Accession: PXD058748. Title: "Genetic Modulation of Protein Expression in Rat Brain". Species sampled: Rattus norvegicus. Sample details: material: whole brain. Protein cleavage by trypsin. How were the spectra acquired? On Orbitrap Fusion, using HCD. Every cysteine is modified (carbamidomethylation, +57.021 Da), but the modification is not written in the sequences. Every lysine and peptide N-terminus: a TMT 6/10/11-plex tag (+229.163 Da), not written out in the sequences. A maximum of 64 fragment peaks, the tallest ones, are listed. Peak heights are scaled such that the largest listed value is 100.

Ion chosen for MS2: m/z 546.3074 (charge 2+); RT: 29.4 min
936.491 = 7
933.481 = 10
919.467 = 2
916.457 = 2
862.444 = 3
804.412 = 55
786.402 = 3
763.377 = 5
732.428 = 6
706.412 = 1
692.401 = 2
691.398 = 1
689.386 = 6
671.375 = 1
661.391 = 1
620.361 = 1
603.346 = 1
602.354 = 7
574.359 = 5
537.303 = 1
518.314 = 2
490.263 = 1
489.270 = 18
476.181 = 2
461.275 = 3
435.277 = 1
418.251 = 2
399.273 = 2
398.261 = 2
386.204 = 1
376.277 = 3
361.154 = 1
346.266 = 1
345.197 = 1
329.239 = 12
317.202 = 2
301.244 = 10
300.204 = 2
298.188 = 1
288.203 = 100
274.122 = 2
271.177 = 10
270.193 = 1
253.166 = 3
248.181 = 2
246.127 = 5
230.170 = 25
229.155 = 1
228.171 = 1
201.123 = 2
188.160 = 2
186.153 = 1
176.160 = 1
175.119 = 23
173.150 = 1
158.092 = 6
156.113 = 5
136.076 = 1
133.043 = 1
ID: VCLSDLR
How sure: fairly high
Could also be: VCISDLR (very low)
The sequence fits with Ile and with Leu.
Modified residues: only the fixed ones
Molecular formula: C43[13C]4H83N12[15N]O14S
Theoretical neutral mass: 1090.6008 Da
Cleavages seen: 6 of 6
Observed mass: 1090.600 Da
Order not shown by the fragments: none
Ion assignments, taking the likeliest candidate: 288.203 -> y2; 804.412 -> b5; 230.170 -> whole tag; 175.119 -> y1; 489.270 -> b2; 329.239 -> b1; 271.177 -> y2-NH3; 301.244 -> a1; 602.354 -> b3; 689.386 -> b4; 158.092 -> y1-NH3; 763.377 -> y6; 574.359 -> a3; 246.127 -> CL-CO internal; 786.402 -> b5-H2O; 461.275 -> a2; 476.181 -> CLSD internal; 274.122 -> CL internal; 201.123 -> LS internal; 661.391 -> a4; 603.346 -> y5; 270.193 -> y2-H2O; 671.375 -> b4-H2O; 490.263 -> y4; 386.204 -> y3-NH3; 133.043 -> Imm-C(cam); 361.154 -> CLS internal; 537.303 -> p-H2O++